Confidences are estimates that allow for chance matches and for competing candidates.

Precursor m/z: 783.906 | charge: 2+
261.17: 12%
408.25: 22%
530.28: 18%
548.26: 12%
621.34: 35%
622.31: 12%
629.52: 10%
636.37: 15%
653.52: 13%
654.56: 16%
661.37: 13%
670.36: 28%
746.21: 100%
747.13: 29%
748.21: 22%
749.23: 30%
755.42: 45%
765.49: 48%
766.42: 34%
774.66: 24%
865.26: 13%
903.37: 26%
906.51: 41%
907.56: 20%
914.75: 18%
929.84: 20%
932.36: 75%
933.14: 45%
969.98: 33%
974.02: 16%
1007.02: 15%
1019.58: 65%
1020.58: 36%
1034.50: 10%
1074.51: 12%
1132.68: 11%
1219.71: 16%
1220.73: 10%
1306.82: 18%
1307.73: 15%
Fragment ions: 408.25 is y4, 621.34 is y6, 906.51 is y8, 1019.58 is y9, 1132.68 is y10, 1219.71 is y11, 1306.82 is y12, 261.17 is b2, 548.26 is b5, 661.37 is b6, 530.28 is b5-H2O, 622.31 is y6 13C, 907.56 is y8 13C, 1020.58 is y9 13C, 1220.73 is y11 13C, 1307.73 is y12 13C
Leading candidate: M(ox)LSSILD(cam)INVSSSK (likely, 70%)
Neutral mass: 1565.797 Da

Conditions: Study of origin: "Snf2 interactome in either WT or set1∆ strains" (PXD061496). Derived from Saccharomyces cerevisiae. Experimental condition: material: Snf2-GFP affinity purification; extract: GFP nanobody pull-down, in-gel trypsin digest. The protein sample was treated with trypsin for digestion. The instrument was Orbitrap Fusion. Fragment m/z values are accurate only to about 0.5.